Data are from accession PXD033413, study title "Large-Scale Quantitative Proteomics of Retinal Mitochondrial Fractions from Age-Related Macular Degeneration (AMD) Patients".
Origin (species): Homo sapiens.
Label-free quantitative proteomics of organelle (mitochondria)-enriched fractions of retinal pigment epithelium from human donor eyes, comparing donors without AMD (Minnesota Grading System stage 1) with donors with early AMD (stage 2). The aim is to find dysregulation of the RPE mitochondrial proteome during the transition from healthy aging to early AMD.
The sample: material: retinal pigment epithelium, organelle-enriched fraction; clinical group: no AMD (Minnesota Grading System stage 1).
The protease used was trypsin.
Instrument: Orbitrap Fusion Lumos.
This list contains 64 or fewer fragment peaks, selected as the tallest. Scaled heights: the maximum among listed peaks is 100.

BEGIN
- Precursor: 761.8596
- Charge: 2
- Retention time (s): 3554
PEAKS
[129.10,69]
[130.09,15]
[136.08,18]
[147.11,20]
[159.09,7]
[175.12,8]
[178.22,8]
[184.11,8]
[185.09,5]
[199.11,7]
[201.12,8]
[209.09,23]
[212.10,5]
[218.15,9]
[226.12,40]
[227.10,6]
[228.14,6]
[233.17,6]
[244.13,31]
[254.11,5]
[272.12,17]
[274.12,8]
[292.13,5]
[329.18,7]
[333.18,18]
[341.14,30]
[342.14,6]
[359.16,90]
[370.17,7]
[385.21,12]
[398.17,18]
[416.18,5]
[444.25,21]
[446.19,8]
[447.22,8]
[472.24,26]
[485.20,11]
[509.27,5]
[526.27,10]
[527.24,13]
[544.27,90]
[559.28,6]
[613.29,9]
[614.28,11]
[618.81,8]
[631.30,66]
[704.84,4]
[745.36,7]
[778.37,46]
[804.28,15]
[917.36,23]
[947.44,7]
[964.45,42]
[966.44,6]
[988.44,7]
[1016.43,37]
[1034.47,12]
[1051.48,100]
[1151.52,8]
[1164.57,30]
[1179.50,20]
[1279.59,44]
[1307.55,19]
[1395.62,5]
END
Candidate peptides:
  DKDISWFSPNGEK (firm, 99%)
Mods: none; Formula: C68H99N17O23; Theoretical neutral mass: 1521.7100 Da; Backbone bonds with an ion: 10 of 12; From protein: Neural cell adhesion molecule 1 (NCAM1, P13591); Position in protein: 49-61; Taxon: Homo sapiens
Interpreted peaks: 129.10 -> y(1)-H2O, 130.09 -> y(1)-NH3, 147.11 -> y(1), 159.09 -> immonium W, 184.11 -> internal PN-CO, 185.09 -> internal SP, 201.12 -> internal IS, 212.10 -> internal PN, 226.12 -> b(2)-H2O, 227.10 -> b(2)-NH3, 244.13 -> b(2), 274.12 -> internal SW, 333.18 -> y(3), 341.14 -> b(3)-H2O, 359.16 -> b(3), 398.17 -> internal PNGE, 444.25 -> a(4), 447.22 -> y(4), 472.24 -> b(4), 526.27 -> y(5)-H2O, 527.24 -> y(5)-NH3, 544.27 -> y(5), 559.28 -> b(5), 613.29 -> y(6)-H2O, 614.28 -> y(6)-NH3, 631.30 -> y(6), 745.36 -> b(6), 778.37 -> y(7), 964.45 -> y(8), 1051.48 -> y(9), 1164.57 -> y(10), 1279.59 -> y(11)